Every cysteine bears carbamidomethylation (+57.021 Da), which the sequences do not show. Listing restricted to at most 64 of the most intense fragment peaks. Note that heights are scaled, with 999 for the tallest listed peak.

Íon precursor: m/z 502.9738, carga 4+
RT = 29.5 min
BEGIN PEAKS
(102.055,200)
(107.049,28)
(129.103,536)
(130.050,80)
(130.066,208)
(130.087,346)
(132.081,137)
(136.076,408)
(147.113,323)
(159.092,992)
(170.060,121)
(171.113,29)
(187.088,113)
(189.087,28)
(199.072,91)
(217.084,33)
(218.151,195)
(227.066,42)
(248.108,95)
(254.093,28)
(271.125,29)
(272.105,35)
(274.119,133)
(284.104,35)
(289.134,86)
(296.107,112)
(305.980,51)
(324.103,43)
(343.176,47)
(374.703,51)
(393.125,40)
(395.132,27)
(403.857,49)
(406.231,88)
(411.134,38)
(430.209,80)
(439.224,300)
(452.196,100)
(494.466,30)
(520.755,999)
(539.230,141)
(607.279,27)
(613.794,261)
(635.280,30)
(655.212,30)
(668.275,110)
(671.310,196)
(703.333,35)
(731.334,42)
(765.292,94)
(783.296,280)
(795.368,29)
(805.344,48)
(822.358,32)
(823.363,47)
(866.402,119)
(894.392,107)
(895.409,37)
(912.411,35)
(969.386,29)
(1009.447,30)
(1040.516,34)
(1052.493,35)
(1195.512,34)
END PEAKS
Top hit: KCYSEDWYERGESTAK
Estimated confidence: very strong
PTMs: only the fixed ones
Chemical formula: C86H125N23O31S
Monoisotopic mass: 2007.8633 Da
Precursor error: +1.4 ppm
Peak annotations:
BEGIN PEAKS
(102.055,200) "E immonium"
(107.049,28) "unassigned"
(129.103,536) "y1-H2O+"
(130.050,80) "unassigned"
(130.066,208) "unassigned"
(130.087,346) "y1-NH3+"
(132.081,137) "unassigned"
(136.076,408) "Y immonium"
(147.113,323) "y1+"
(159.092,992) "W immonium"
(170.060,121) "unassigned"
(171.113,29) "unassigned"
(187.088,113) "unassigned"
(189.087,28) "int ST"
(199.072,91) "int SE-H2O"
(217.084,33) "int SE"
(218.151,195) "y2+"
(227.066,42) "unassigned"
(248.108,95) "unassigned"
(254.093,28) "unassigned"
(271.125,29) "b2-H2O+"
(272.105,35) "b2-NH3+"
(274.119,133) "unassigned"
(284.104,35) "unassigned"
(289.134,86) "b2+"
(296.107,112) "int CY-CO"
(305.980,51) "unassigned"
(324.103,43) "int CY"
(343.176,47) "int ERG"
(374.703,51) "y7++"
(393.125,40) "int CYS-H2O"
(395.132,27) "unassigned"
(403.857,49) "unassigned"
(406.231,88) "y4+"
(411.134,38) "int CYS"
(430.209,80) "unassigned"
(439.224,300) "y8++"
(452.196,100) "b3+"
(494.466,30) "unassigned"
(520.755,999) "y9++"
(539.230,141) "b4+"
(607.279,27) "unassigned"
(613.794,261) "y10++"
(635.280,30) "unassigned"
(655.212,30) "unassigned"
(668.275,110) "b5+"
(671.310,196) "y11++"
(703.333,35) "unassigned"
(731.334,42) "unassigned"
(765.292,94) "b6-H2O+"
(783.296,280) "b6+"
(795.368,29) "unassigned"
(805.344,48) "unassigned"
(822.358,32) "unassigned"
(823.363,47) "unassigned"
(866.402,119) "unassigned"
(894.392,107) "unassigned"
(895.409,37) "unassigned"
(912.411,35) "unassigned"
(969.386,29) "b7+"
(1009.447,30) "unassigned"
(1040.516,34) "unassigned"
(1052.493,35) "unassigned"
(1195.512,34) "unassigned"
END PEAKS

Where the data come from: Species: Clostridioides difficile 630. Recorded for this sample: strain: 630; material: spores; extract: total spore proteins, urea 8 M. Enzyme used for proteolysis: trypsin. Measured on Q Exactive HF (HCD).